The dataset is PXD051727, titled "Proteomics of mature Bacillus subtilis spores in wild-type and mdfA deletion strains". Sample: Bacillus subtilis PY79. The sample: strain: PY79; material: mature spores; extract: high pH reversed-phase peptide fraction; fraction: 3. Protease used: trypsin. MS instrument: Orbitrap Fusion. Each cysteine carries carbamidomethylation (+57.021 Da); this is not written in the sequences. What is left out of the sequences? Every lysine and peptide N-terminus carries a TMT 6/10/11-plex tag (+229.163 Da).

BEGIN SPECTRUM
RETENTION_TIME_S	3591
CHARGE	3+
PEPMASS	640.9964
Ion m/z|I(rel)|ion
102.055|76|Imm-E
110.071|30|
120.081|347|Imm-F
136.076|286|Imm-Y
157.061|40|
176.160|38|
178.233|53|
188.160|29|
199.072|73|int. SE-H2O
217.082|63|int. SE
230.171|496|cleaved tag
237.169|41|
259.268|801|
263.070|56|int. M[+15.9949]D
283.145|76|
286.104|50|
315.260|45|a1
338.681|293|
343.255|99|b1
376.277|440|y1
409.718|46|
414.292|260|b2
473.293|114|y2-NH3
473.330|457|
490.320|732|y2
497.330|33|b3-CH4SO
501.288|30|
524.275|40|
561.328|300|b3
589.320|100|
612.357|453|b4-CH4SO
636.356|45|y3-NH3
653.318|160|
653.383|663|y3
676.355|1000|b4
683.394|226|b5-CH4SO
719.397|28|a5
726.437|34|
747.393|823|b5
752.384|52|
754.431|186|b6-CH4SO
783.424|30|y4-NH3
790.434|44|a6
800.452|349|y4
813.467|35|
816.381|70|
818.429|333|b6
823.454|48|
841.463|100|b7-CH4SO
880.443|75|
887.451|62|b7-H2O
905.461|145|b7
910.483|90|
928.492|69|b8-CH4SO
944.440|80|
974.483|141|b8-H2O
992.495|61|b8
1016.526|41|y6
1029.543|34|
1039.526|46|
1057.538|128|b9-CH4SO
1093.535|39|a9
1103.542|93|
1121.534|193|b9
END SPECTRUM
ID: LAM[+15.9949]DAASSEFYNK (near certain)
Modifications: oxidation on M3
Elemental formula: C79[13C]8H135N17[15N]2O27S
Share of listed intensity explained: 74%
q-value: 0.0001
Protein: Enolase (eno, P37869)